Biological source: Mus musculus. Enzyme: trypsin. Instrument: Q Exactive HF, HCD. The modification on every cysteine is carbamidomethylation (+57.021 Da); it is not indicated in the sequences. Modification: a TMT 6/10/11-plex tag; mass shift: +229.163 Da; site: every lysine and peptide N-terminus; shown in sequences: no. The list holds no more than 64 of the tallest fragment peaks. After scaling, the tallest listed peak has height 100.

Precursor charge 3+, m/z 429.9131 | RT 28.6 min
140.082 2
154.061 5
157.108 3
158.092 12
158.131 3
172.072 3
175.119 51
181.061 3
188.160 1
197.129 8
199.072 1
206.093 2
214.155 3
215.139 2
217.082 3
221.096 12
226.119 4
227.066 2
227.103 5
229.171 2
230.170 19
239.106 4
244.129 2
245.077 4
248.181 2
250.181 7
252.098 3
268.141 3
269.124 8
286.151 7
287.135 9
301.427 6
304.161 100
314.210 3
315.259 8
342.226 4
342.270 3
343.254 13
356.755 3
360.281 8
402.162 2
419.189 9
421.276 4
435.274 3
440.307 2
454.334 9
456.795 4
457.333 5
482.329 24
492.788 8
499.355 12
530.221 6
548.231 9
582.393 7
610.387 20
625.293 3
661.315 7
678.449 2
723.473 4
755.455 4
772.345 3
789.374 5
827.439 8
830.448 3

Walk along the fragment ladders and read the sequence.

With a charge of 3+, the precursor at m/z 429.9131 amounts to 1286.717 Da as a neutral molecule.

y ions: C-terminus first, starting mass water plus a proton (19.018):
y1 175.119: +156.101 = R
y2 304.161: +129.042 = E
y3 419.189: +115.028 = D
y4 548.231: +129.042 = E
y5 661.315: +113.084 = L/I
y6 789.374: +128.059 = Q
Whole peptide (MH+) minus the last y ion: 498.35 = perhaps L/I + R, after taking off the terminal +229.16 (order unknown)

The b series is read from the N-terminus and starts from a proton (1.007):
b1 343.254: +342.247 = L/I with the terminal +229.16
b2 499.355: +156.101 = R

The match is LRQLEDER (calculated mass 1286.715 Da). Caveat: nothing in these steps tells L from I.

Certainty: 99%
Peak assignments: y1 (175.119), y2 (304.161), y3 (419.189), y4 (548.231), y5 (661.315), y6 (789.374), b1 (343.254), b2 (499.355), b2^2+ (250.181), b3^2+ (314.210), b5^2+ (435.274), b6^2+ (492.788), y1-18 (157.108), y1-17 (158.092), y2-18 (286.151), y2-17 (287.135), y3-17 (402.162), y4-18 (530.221), y6-17 (772.345), b2-17 (482.329), b3-17 (610.387), b4-17 (723.473), a1 (315.259), ED-28 internal (217.082), ED-18 internal (227.066), ED internal (245.077), intact tag (230.170)